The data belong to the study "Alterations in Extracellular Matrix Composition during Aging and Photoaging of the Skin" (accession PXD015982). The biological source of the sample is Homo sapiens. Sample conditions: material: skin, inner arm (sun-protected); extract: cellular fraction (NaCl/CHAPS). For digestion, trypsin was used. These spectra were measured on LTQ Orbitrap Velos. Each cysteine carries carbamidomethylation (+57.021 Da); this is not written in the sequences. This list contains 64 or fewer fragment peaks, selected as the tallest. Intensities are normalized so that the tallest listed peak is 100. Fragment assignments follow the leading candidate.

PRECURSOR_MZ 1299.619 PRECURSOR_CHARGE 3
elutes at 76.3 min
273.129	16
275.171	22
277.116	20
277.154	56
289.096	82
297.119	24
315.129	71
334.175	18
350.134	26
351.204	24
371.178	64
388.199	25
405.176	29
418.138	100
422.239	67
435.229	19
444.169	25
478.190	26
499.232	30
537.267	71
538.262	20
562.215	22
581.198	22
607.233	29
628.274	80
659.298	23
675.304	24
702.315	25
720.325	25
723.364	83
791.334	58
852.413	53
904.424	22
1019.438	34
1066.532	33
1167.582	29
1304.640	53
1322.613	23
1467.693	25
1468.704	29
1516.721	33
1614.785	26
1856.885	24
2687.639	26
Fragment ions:
y2 +QK 275.171
y3 +F 422.239
y4 +D 537.267
y6 +SV 723.364
y7 +E 852.413
y9 +TI 1066.532
y10 +T 1167.582
y11 +H 1304.640
y12 +Y 1467.693
y13 +F 1614.785
b2 +LY 277.154
b3 +G 334.175
b6 +EQE 720.325
b6-H2O 702.315
int(GEQ-H2O) 297.119
int(GEQ) 315.129
int(YGE) 350.134
int(QEF) 405.176
int(CQE) 418.138
int(GEQE) 444.169
int(YGEQ) 478.190
int(PICQ) 499.232
int(CQEY) 581.198
int(PICQE) 628.274
int(PICQEY) 791.334
y12 isotope 1468.704
ID: LYGEQEFPICQEYLDGVIQFYHTTIESVDFQK (0.90)
Chemical formula: C179H258N40O56S; Theoretical neutral mass: 3895.8291 Da; Protein: Serpin B12 (SERPINB12, Q96P63); Protein positions: 118-149; Species: Homo sapiens; Residues whose order the peaks leave open: L1-Y2, E4-E6, F7-Q19, T24-I25, S27-V28, Q31-K32